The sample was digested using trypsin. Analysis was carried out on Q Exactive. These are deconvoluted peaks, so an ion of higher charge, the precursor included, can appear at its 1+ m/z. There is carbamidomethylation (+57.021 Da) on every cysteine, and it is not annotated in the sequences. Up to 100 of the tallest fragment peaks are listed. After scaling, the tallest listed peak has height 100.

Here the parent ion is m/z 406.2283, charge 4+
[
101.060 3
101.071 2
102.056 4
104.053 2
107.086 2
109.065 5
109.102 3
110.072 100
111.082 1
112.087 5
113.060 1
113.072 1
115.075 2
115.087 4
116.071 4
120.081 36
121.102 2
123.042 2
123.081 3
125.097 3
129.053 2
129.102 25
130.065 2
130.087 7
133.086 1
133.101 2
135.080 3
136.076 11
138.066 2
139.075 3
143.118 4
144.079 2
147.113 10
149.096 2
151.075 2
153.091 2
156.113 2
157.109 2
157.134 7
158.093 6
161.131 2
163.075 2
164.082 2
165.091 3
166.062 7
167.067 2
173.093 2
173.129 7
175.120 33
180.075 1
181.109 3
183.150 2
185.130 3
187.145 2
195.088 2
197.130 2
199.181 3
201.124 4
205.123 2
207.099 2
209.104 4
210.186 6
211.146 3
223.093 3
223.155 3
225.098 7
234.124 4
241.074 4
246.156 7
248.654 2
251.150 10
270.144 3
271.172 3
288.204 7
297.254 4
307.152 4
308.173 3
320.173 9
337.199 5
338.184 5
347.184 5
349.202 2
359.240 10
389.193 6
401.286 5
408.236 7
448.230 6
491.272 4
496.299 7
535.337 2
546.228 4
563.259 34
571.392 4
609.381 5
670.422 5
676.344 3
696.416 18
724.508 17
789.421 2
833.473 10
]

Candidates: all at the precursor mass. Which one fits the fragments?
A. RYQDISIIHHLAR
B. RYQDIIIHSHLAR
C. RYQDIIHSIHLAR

C, that is, RYQDIIHSIHLAR. Matched fragment ions of the b and y series: 9 for A, 11 for B and 13 for C.

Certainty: 0.99
Peak annotations: immonium Q = 101.071, immonium H = 110.072, immonium R-NH3 = 112.087, immonium Y = 136.076, y1-H2O = 157.109, int LA-CO = 157.134, y1-NH3 = 158.093, int SI-CO = 173.129, y1 = 175.120, int LA = 185.130, int SI = 201.124, int IH-CO = 223.155, int HS = 225.098, y2 = 246.156, y4++ = 248.654, int IH = 251.150, b2 = 320.173, int IHS = 338.184, y3 = 359.240, y7-H2O++ = 408.236, b3 = 448.230, y4 = 496.299, b4-NH3 = 546.228, b4 = 563.259, y5 = 609.381, b5 = 676.344, y6 = 696.416, b6 = 789.421, y7 = 833.473